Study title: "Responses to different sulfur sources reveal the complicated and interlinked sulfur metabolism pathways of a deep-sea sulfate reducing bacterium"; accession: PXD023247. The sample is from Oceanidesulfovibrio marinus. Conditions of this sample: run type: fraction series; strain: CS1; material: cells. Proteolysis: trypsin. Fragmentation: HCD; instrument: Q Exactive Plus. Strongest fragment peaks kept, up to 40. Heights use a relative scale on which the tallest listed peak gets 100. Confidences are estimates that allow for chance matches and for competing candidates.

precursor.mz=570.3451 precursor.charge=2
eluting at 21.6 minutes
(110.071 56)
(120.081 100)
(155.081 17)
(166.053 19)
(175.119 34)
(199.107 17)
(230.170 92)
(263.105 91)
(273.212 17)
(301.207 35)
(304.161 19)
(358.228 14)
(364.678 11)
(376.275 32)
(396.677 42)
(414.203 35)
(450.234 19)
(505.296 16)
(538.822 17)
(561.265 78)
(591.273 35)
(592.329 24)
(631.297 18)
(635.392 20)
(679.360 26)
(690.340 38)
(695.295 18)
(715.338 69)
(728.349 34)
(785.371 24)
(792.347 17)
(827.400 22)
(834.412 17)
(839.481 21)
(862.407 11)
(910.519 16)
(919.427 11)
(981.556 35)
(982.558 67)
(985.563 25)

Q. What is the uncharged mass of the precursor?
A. Applying (m/z − 1.00728) × 2 yields 1138.676 Da.

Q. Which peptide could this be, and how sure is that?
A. [TMT6plex]-AGFSATK[TMT6plex]
Confidence: 99%

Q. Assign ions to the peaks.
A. y1 376.275, y4 635.392, y6 839.481, b1 301.207, b2 358.228, b3 505.296, b4 592.329, a1 273.212, F immonium 120.081, whole tag 230.170
Likely also present: [TMT6plex]-GC[Carbamidomethyl]GGPGFGPGMM[Oxidation]GQR [z=3] - y1 175.119, b4 561.265, y6 695.295, b6 715.338, y7 792.347, b7 862.407, b8 919.427